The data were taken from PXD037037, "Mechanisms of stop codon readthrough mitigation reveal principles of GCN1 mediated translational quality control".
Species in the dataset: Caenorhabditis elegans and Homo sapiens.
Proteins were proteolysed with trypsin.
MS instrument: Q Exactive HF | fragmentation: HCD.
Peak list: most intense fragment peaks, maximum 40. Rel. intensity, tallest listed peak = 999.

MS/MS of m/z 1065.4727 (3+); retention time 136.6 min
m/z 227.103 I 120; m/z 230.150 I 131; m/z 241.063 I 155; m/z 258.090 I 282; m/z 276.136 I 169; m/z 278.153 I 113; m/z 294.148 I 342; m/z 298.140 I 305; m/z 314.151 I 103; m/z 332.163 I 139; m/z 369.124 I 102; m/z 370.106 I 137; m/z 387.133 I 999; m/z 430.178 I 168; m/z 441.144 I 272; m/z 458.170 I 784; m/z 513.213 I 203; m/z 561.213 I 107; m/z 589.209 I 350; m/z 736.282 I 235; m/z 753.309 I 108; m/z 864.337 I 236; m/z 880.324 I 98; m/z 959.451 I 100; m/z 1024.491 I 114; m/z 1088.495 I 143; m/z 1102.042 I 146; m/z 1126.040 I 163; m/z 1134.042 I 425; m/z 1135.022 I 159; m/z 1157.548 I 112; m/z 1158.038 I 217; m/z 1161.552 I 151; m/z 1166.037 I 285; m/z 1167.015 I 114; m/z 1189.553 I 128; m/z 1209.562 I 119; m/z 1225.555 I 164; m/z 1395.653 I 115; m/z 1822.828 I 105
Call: C[Carbamidomethyl]PEAMFQPSFLGM[Oxidation]ESAGIHETSYNSIM[Oxidation]K
Probability correct: 0.90
Mods: carbamidomethylation on C1, oxidation on M13 and oxidation on M27
Molecular formula: C137H208N34O46S4
Precursor mass error: +3.1 ppm
Intensity explained: 73%
Bonds covered: 11 of 27
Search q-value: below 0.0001
Protein match: Actin-1 (act-1, P0DM41)
Species: Caenorhabditis elegans
Precursor neutral mass: 3193.396 Da
Assignments:
m/z 227.103 I 120 int PE; m/z 230.150 I 131 y2-CH4SO; m/z 241.063 I 155 none; m/z 258.090 I 282 b2; m/z 276.136 I 169 y2-H2O; m/z 278.153 I 113 none; m/z 294.148 I 342 y2; m/z 298.140 I 305 int PEA; m/z 314.151 I 103 int PSF-H2O; m/z 332.163 I 139 int PSF; m/z 369.124 I 102 b3-H2O; m/z 370.106 I 137 none; m/z 387.133 I 999 b3; m/z 430.178 I 168 a4; m/z 441.144 I 272 none; m/z 458.170 I 784 b4; m/z 513.213 I 203 none; m/z 561.213 I 107 a5; m/z 589.209 I 350 b5; m/z 736.282 I 235 b6; m/z 753.309 I 108 none; m/z 864.337 I 236 b7; m/z 880.324 I 98 none; m/z 959.451 I 100 y8; m/z 1024.491 I 114 y9-CH4SO; m/z 1088.495 I 143 y9; m/z 1102.042 I 146 none; m/z 1126.040 I 163 none; m/z 1134.042 I 425 y21-CH4SO^2; m/z 1135.022 I 159 none; m/z 1157.548 I 112 none; m/z 1158.038 I 217 none; m/z 1161.552 I 151 y10-CH4SO; m/z 1166.037 I 285 y21^2; m/z 1167.015 I 114 none; m/z 1189.553 I 128 none; m/z 1209.562 I 119 none; m/z 1225.555 I 164 y10; m/z 1395.653 I 115 y12; m/z 1822.828 I 105 y17-CH4SO